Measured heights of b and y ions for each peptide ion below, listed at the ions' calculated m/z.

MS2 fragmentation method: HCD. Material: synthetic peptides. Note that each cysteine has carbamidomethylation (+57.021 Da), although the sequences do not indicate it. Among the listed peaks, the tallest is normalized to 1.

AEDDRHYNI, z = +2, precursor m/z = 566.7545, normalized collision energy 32
{132.102, 0.057} y1
{201.087, 0.302} b2
{246.145, 0.217} y2
{316.114, 0.060} b3
{362.654, 0.275} b6(2+)
{409.201, 0.122} y6(2+)
{409.208, 0.122} y3
{431.141, 0.042} b4
{444.186, 0.306} b7(2+)
{466.715, 0.091} y7(2+)
{501.207, 1.000} b8(2+)
{531.236, 0.071} y8(2+)
{546.267, 0.029} y4
{587.242, 0.309} b5
{702.368, 0.083} y5
{724.301, 0.926} b6
{817.395, 0.142} y6
{887.364, 0.261} b7
{932.422, 0.508} y7
{1001.407, 0.098} b8
{1061.465, 0.077} y8

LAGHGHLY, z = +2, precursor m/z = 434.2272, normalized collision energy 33
{182.081, 0.486} y1
{185.128, 0.391} b2
{242.150, 0.048} b3
{287.148, 0.453} b6(2+)
{295.165, 0.277} y2
{313.656, 0.338} y5(2+)
{342.167, 0.445} y6(2+)
{343.690, 0.094} b7(2+)
{377.685, 0.564} y7(2+)
{379.209, 0.074} b4
{432.224, 0.428} y3
{436.230, 0.150} b5
{489.246, 0.308} y4
{573.289, 1.000} b6
{626.305, 0.134} y5
{683.326, 0.336} y6
{686.373, 0.054} b7
{754.363, 0.317} y7

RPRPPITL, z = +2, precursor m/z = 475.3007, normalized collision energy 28
{132.102, 0.457} y1
{233.150, 0.743} y2
{254.161, 0.268} b2
{302.688, 0.034} b5(2+)
{359.230, 0.278} b6(2+)
{397.250, 0.049} y7(2+)
{409.753, 0.499} b7(2+)
{410.262, 0.682} b3
{540.339, 0.668} y5
{696.440, 0.198} y6
{717.452, 0.035} b6
{793.493, 1.000} y7

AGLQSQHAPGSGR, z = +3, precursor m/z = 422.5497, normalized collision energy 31
{129.066, 0.112} b2
{175.119, 0.084} y1
{237.127, 0.104} y5(2+)
{242.150, 0.120} b3
{341.175, 0.143} y7(2+)
{376.194, 0.090} y4
{448.720, 0.283} y9(2+)
{473.247, 1.000} y5
{474.238, 0.174} b10(2+)
{512.750, 0.266} y10(2+)
{544.284, 0.327} y6
{569.292, 0.133} y11(2+)
{597.802, 0.320} y12(2+)
{681.343, 0.185} y7
{722.358, 0.096} b7
{809.401, 0.065} y8
{896.433, 0.055} y9

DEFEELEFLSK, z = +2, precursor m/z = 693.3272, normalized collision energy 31
{147.113, 0.180} y1
{234.145, 0.287} y2
{245.077, 1.000} b2
{347.229, 0.177} y3
{392.145, 0.179} b3
{494.297, 0.340} y4
{521.188, 0.052} b4
{571.292, 0.047} y9(2+)
{623.340, 0.301} y5
{736.424, 0.385} y6
{865.467, 0.617} y7
{994.509, 0.501} y8
{1141.578, 0.373} y9

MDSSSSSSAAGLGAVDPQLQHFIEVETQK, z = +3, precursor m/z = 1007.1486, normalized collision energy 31
{147.113, 0.097} y1
{247.075, 0.260} b2
{334.107, 0.171} b3
{376.219, 0.236} y3
{505.262, 0.201} y4
{604.330, 0.256} y5
{733.373, 0.210} y6
{798.923, 1.000} y13(2+)
{846.457, 0.075} y7
{856.436, 0.080} y14(2+)
{970.000, 0.246} y17(2+)
{993.525, 0.245} y8
{1055.052, 0.101} y19(2+)
{1090.571, 0.091} y20(2+)
{1130.584, 0.223} y9
{1258.643, 0.085} y10
{1596.838, 0.283} y13
{1711.865, 0.059} y14

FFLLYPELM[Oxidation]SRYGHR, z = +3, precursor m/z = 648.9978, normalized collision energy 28
{175.119, 0.126} y1
{295.144, 0.505} b2
{408.228, 0.368} b3
{518.261, 0.094} y8(2+)
{521.312, 0.054} b4
{631.309, 1.000} y10(2+)
{712.841, 0.962} y11(2+)
{769.383, 0.771} y12(2+)
{825.925, 0.905} y13(2+)
{899.459, 0.104} y14(2+)

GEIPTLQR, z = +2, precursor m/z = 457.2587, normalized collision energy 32
{175.119, 0.063} y1
{187.071, 0.216} b2
{300.155, 0.013} b3
{303.178, 0.021} y2
{307.685, 0.311} y5(2+)
{364.227, 0.009} y6(2+)
{416.262, 0.084} y3
{517.309, 0.174} y4
{614.362, 1.000} y5
{727.446, 0.052} y6

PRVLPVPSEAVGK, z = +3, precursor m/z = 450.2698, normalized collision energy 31
{147.113, 0.191} y1
{204.134, 0.084} y2
{233.660, 0.145} b4(2+)
{254.161, 0.023} b2
{282.187, 1.000} b5(2+)
{303.203, 0.075} y3
{331.721, 0.022} b6(2+)
{344.187, 0.514} y7(2+)
{353.230, 0.027} b3
{374.240, 0.073} y4
{466.314, 0.764} b4
{503.282, 0.074} y5
{563.366, 0.019} b5
{590.314, 0.251} y6
{662.435, 0.327} b6
{687.367, 0.675} y7
{786.436, 0.019} y8